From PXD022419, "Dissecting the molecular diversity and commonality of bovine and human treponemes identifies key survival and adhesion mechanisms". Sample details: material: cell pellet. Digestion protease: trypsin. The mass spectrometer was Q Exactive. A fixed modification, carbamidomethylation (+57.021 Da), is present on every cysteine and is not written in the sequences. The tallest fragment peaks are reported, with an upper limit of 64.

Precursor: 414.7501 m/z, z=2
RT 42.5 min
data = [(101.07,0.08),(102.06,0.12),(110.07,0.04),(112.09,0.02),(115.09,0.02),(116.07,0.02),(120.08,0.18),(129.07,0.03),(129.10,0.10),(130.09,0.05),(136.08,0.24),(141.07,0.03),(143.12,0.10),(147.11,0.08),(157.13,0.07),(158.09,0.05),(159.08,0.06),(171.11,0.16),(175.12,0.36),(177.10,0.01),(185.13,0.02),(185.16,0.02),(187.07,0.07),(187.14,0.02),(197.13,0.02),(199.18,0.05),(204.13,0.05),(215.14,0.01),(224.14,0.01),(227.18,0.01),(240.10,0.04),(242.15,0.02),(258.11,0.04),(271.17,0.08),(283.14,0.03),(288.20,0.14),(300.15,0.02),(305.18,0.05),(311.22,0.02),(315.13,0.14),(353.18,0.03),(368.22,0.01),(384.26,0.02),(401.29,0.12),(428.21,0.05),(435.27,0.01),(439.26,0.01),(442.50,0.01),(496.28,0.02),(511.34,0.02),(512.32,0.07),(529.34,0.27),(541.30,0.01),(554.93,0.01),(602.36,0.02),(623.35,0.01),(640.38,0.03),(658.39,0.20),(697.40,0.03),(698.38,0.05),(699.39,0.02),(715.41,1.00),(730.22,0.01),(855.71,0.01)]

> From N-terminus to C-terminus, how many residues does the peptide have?
A total of 7 residues.

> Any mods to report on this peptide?
No modifications to list.

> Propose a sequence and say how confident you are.
LGEQLLR, firm, 99%

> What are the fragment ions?
imm(Q) (101.07) | imm(E) (102.06) | imm(R-NH3) (112.09) | a2 (143.12) | y1-NH3 (158.09) | int GE-CO (159.08) | b2 (171.11) | y1 (175.12) | int GE (187.07) | int LL-CO (199.18) | int LL (227.18) | int EQ-H2O (240.10) | int QL (242.15) | int EQ (258.11) | y2-NH3 (271.17) | y2 (288.20) | b3 (300.15) | int GEQ (315.13) | y3-NH3 (384.26) | y3 (401.29) | b4 (428.21) | y4-H2O (511.34) | y4-NH3 (512.32) | y4 (529.34) | b5 (541.30) | y5-H2O (640.38) | y5 (658.39) | y6-H2O (697.40) | y6-NH3 (698.38) | y6 (715.41)

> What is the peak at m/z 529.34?
Ion y4 is the peak at m/z 529.34: the last 4 residues (QLLR), charge 1+.

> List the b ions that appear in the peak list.
b2, b3, b4 and b5.

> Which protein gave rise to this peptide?
Elongation factor G (HMPREF9195_01723, A0AA87TE98, Treponema medium), residues 415 to 421.

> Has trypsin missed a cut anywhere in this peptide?
No, none.